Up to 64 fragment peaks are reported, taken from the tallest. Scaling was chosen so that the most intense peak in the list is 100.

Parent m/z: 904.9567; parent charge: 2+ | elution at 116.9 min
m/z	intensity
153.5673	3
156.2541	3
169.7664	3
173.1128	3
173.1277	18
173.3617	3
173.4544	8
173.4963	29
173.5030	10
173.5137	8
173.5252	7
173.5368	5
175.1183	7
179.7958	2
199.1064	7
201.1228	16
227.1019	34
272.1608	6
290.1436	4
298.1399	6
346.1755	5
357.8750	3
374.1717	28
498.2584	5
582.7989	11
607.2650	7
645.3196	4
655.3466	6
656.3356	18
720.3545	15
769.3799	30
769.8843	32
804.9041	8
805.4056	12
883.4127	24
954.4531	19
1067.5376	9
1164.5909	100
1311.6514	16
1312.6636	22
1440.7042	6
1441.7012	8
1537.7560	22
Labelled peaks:
mz,ion
173.1277,a2
175.1183,y1
199.1064,int PE-CO
201.1228,b2
227.1019,int PE
272.1608,b3
290.1436,y2
298.1399,int APE
374.1717,int PEF
498.2584,b5
582.7989,y10(2+)
607.2650,y5
645.3196,b6
655.3466,int PEFPLA
656.3356,y11(2+)
720.3545,y6
769.3799,y13(2+)
769.8843,y13(2+) M+1
804.9041,y14(2+)
805.4056,y14(2+) M+1
883.4127,y7
954.4531,y8
1067.5376,y9
1164.5909,y10
1311.6514,y11
1312.6636,y11 M+1
1440.7042,y12
1441.7012,y12 M+1
1537.7560,y13
Sequence: SLAPEFPLAYLTSEDR - firm, 99%
Molecular formula: C82H125N19O27 | Order not fixed by the main ion series: S1-L2, T12-E14

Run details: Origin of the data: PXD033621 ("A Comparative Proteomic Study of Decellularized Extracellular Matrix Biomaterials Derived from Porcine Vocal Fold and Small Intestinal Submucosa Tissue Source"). Sample source (organism): Sus scrofa. Sample details: material: vocal fold; treatment: decellularized. The protease used was trypsin. The experiment used Orbitrap Fusion as its mass spectrometer.